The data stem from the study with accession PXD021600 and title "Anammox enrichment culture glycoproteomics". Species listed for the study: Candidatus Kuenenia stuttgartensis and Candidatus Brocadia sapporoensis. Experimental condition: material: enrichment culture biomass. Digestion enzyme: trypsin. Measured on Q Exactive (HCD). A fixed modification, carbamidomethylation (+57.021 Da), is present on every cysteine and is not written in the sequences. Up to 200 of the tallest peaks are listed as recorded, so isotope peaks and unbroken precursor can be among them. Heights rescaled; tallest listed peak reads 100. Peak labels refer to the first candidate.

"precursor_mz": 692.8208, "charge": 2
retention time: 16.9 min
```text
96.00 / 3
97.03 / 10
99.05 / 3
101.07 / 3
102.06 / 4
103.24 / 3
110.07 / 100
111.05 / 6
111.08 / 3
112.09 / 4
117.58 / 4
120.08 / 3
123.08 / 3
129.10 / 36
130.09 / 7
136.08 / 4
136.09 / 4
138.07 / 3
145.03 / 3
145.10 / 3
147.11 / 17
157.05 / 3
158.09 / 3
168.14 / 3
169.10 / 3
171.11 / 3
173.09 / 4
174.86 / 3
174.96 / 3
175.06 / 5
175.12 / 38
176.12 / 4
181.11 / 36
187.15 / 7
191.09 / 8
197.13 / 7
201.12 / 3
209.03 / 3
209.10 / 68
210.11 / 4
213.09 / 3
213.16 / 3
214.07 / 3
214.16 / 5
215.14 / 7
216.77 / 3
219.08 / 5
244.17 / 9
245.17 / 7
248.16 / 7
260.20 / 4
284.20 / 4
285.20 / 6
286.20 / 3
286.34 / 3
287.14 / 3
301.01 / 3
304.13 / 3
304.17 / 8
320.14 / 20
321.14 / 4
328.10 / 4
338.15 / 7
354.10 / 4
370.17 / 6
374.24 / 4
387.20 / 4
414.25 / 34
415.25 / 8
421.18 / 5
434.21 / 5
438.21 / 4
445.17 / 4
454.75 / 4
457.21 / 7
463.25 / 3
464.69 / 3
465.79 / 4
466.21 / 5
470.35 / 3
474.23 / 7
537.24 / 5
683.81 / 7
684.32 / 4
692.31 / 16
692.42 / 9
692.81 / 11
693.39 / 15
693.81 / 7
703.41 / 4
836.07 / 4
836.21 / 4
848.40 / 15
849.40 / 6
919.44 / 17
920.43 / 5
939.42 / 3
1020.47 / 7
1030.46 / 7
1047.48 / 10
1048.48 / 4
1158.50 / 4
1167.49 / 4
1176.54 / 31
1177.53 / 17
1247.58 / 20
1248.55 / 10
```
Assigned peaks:
- 175.12: y1 +R
- 387.20: y3 +PD
- 474.23: y4 +S
- 848.40: y8
- 919.44: y9 +A
- 1176.54: y11 +EQ
- 1247.58: y12 +A
- 209.10: b2 +HA
- 338.15: b3 +E
- 466.21: b4 +Q
- 537.24: b5 +A
- 158.09: y1-NH3
- 370.17: y3-NH3
- 457.21: y4-NH3
- 1030.46: y10-NH3
- 320.14: b3-H2O
- 181.11: a2
- 438.21: a4
- 683.81: precursor-H2O²⁺
- 191.09: internal SM-CO
- 213.09: internal PD
- 219.08: internal SM
- 101.07: imm Q
- 102.06: imm E
- 110.07: imm H
- 112.09: imm R-NH3
- 111.08: imm H 13C
- 176.12: y1 13C
- 210.11: b2 13C
- 321.14: b3-H2O 13C
- 849.40: y8 13C
- 1177.53: y11 13C
Match: HAEQAGSMVSPDR, 99%
Molecular formula: C55H89N19O21S; Share of listed intensity explained: 51%; Bond coverage: 8 of 12; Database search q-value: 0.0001; Species: Kuenenia stuttgartiensis; Precursor neutral mass: 1383.627 Da